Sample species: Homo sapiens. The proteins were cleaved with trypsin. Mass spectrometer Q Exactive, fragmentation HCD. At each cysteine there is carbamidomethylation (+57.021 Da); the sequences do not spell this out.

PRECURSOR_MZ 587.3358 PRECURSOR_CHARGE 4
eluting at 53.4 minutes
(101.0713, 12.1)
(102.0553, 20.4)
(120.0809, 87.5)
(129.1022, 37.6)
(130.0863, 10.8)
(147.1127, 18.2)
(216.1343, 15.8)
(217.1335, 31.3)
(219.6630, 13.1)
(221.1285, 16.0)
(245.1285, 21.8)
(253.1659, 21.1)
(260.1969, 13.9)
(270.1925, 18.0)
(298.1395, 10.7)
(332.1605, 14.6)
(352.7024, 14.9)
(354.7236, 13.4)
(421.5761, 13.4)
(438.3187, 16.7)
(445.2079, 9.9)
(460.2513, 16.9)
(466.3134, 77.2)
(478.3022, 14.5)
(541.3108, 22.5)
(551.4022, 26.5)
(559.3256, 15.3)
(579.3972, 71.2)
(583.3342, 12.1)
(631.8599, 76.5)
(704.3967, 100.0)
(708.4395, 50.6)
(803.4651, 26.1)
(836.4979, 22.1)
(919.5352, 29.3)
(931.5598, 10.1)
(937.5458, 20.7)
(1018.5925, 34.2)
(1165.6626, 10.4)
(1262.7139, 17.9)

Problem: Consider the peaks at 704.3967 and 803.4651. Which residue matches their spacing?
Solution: The observed gap, 99.0684, agrees with the residue mass of valine (V), 99.0684.

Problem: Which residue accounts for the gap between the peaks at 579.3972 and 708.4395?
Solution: The gap amounts to 129.0423; the matching residue is glutamate (E) at residue mass 129.0426.

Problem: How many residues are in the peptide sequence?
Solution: It contains 20 residues.

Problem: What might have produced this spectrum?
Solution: IRPVIEQTFPFSKVPEAFLK, 0.99

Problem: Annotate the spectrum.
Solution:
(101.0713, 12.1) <imm. Q>
(102.0553, 20.4) <imm. E>
(120.0809, 87.5) <imm. F>
(129.1022, 37.6) <y1-H2O>
(130.0863, 10.8) <y1-NH3>
(147.1127, 18.2) <y1>
(216.1343, 15.8) <SK internal>
(217.1335, 31.3) <FP-CO internal>
(219.6630, 13.1) <?>
(221.1285, 16.0) <?>
(245.1285, 21.8) <FP internal>
(253.1659, 21.1) <b2-NH3>
(260.1969, 13.9) <y2>
(270.1925, 18.0) <b2>
(298.1395, 10.7) <PEA internal>
(332.1605, 14.6) <PFS internal>
(352.7024, 14.9) <y6++>
(354.7236, 13.4) <b6++>
(421.5761, 13.4) <y11+++>
(438.3187, 16.7) <a4>
(445.2079, 9.9) <PEAF internal>
(460.2513, 16.9) <?>
(466.3134, 77.2) <b4>
(478.3022, 14.5) <y4>
(541.3108, 22.5) <?>
(551.4022, 26.5) <a5>
(559.3256, 15.3) <PFSKV internal>
(579.3972, 71.2) <b5>
(583.3342, 12.1) <y10++>
(631.8599, 76.5) <y11++>
(704.3967, 100.0) <y6>
(708.4395, 50.6) <b6>
(803.4651, 26.1) <y7>
(836.4979, 22.1) <b7>
(919.5352, 29.3) <b8-H2O>
(931.5598, 10.1) <y8>
(937.5458, 20.7) <b8>
(1018.5925, 34.2) <y9>
(1165.6626, 10.4) <y10>
(1262.7139, 17.9) <y11>